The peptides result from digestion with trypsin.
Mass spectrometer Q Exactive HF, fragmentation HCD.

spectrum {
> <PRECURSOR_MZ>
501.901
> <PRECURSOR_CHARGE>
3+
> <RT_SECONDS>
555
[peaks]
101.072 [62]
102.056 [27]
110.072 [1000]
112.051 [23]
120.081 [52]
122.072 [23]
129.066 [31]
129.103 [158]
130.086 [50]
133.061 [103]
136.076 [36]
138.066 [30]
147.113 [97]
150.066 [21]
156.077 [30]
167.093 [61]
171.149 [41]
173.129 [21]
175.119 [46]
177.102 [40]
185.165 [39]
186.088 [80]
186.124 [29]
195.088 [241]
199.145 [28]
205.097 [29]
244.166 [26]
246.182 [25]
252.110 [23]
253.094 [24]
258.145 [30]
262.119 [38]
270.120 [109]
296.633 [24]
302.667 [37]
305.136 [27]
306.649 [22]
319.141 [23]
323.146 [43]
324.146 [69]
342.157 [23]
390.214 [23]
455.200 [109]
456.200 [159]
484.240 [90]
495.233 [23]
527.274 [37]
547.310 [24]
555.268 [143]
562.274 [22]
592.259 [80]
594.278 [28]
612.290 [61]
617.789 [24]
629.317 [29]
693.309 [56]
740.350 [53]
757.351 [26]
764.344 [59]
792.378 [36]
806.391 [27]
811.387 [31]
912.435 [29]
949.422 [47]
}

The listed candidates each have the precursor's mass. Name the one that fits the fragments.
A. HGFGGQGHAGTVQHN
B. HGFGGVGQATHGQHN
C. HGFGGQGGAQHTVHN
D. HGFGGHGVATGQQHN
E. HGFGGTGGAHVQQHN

Result: B, HGFGGVGQATHGQHN. The counts of b and y ions that match are 6 for A, 18 for B, 7 for C, 6 for D and 6 for E.

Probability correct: 99%
Marked peaks: 101.072 is immonium Q, 110.072 is immonium H, 120.081 is immonium F, 133.061 is y1, 167.093 is a2, 177.102 is GF-CO internal, 186.088 is GQ internal, 195.088 is b2, 205.097 is GF internal, 252.110 is y2-H2O, 253.094 is y2-NH3, 262.119 is GFG internal, 270.120 is y2, 296.633 is y5^2, 306.649 is b7^2, 319.141 is GFGG internal, 323.146 is HGQ internal, 324.146 is b3-H2O, 342.157 is b3, 455.200 is y4, 456.200 is b5, 527.274 is a6, 555.268 is b6, 592.259 is y5, 594.278 is b7-H2O, 612.290 is b7, 617.789 is b13^2, 693.309 is y6, 740.350 is b8, 764.344 is y7, 811.387 is b9, 912.435 is b10, 949.422 is y9